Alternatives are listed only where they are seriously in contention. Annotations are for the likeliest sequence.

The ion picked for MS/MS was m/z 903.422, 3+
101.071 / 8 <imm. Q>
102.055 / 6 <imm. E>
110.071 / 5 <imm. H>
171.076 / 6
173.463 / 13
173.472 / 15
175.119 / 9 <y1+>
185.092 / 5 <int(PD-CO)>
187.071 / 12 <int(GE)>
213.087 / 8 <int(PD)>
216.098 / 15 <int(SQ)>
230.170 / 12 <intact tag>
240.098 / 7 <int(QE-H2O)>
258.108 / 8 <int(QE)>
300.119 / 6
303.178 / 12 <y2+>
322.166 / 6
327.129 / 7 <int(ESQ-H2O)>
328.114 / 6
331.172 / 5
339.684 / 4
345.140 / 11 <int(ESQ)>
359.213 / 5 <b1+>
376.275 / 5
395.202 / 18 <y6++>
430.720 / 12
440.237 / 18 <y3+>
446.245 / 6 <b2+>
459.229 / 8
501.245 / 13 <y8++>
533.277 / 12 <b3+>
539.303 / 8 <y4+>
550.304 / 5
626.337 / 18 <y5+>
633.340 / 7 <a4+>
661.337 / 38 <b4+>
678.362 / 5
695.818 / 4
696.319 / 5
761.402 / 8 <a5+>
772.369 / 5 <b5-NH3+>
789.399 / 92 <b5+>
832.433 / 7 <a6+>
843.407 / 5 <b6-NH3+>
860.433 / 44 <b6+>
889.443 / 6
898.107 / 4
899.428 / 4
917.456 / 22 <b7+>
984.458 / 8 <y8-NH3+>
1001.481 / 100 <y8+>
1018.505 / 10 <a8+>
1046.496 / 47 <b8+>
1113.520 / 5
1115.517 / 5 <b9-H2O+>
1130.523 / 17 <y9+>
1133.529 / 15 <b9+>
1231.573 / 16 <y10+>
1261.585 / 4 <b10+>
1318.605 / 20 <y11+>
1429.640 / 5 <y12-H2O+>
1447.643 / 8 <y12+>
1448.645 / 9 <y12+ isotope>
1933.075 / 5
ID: (tmt)-ESSQQAGESQESTEPDYSVHQR, 0.90
Calculated monoisotopic mass: 2707.2160 Da | Taxon: Chaetomium thermophilum

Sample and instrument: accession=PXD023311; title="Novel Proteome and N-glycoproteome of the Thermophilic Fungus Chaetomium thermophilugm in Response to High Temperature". Organism(s): Thermochaetoides thermophila. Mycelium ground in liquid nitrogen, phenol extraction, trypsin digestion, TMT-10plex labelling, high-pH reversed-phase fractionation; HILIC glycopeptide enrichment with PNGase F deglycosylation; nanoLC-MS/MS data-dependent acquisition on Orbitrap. Recorded for this sample: strain: CGMCC 3.17990; material: mycelium; medium: CCM medium; time: 3 days growth; temperature: 30, 50 and 55 °C mixed in one TMT set; fraction: 3. Proteolysis was carried out with trypsin. Spectra were acquired by HCD fragmentation; the instrument was Q Exactive Plus.